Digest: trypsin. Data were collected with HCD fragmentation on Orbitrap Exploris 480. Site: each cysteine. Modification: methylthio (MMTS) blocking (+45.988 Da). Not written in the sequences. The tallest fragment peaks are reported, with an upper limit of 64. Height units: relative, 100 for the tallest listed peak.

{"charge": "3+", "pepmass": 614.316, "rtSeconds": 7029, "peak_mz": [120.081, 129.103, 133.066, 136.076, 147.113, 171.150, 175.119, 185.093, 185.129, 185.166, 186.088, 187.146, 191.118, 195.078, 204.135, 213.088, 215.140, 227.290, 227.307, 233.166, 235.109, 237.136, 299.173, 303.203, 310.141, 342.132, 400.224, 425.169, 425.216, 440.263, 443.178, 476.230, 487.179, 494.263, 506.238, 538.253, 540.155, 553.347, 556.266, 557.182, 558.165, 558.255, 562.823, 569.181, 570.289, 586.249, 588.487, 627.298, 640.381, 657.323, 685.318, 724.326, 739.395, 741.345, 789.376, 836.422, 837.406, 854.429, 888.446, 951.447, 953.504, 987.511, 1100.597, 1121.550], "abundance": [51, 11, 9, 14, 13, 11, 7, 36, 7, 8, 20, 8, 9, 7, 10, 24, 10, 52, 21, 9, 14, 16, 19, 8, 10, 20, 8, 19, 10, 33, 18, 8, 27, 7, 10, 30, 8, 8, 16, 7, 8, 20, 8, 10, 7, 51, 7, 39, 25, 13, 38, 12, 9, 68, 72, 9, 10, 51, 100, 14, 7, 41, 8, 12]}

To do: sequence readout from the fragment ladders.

The 3+ precursor at m/z 614.316 corresponds to a neutral mass of 1839.926 Da.

The y series is read from the C-terminus and starts from water plus a proton (19.018):
y1 147.113: +128.095 = K
y2 204.135: +57.022 = G
y3 303.203: +99.068 = V
y4 440.263: +137.060 = H
y5 553.347: +113.084 = L/I
y6 640.381: +87.034 = S
y7 789.376: +148.995 = C(+45.99)
y8 888.446: +99.070 = V
y9 987.511: +99.065 = V
y10 1100.597: +113.086 = L/I
From the last y ion up to MH+: 740.34 = unidentified residues

b ions, from the N-terminus, starting at a proton (1.007):
b2 213.088: +212.081 = possibly D + P (order not shown)
b3 342.132: +129.044 = E
b4 443.178: +101.046 = T
b5 556.266: +113.088 = L/I
b6 627.298: +71.032 = A
b7 741.345: +114.047 = N
b8 854.429: +113.084 = L/I
b9 953.504: +99.075 = V

These steps get as far as [212.081]ETLANLVVCSLHVGK, leaving the gaps open. Leu and Ile weigh the same, so both are written L.

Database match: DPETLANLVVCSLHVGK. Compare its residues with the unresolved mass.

212.081 = DP (calculated 212.080)
Its calculated mass is 1839.922 Da, and the precursor gives 1839.926.

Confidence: fairly confident, 85%
Alternative assignments: PDETLANLVVCSLHVGK (doubtful, 15%)
What each peak is (first sequence): 888.446 (y8); 789.376 (y7); 741.345 (b7); 854.429 (b8); 987.511 (y9); 627.298 (b6); 185.093 (a2); 440.263 (y4); 538.253 (b5-H2O); 487.179 (internal-CSLH); 640.381 (y6); 213.088 (b2); 186.088 (internal-AN); 342.132 (b3); 425.169 (b4-H2O); 299.173 (internal-LAN); 443.178 (b4); 237.136 (internal-HV); 556.266 (b5); 147.113 (y1); 724.326 (b7-NH3); 129.103 (y1-H2O); 204.135 (y2); 215.140 (internal-TL); 837.406 (b8-NH3); 836.422 (b8-H2O); 187.146 (internal-TL-CO); 553.347 (y5); 1100.597 (y10); 303.203 (y3); 494.263 (y9++); 185.129 (internal-LA); 953.504 (b9); 195.078 (b2-H2O)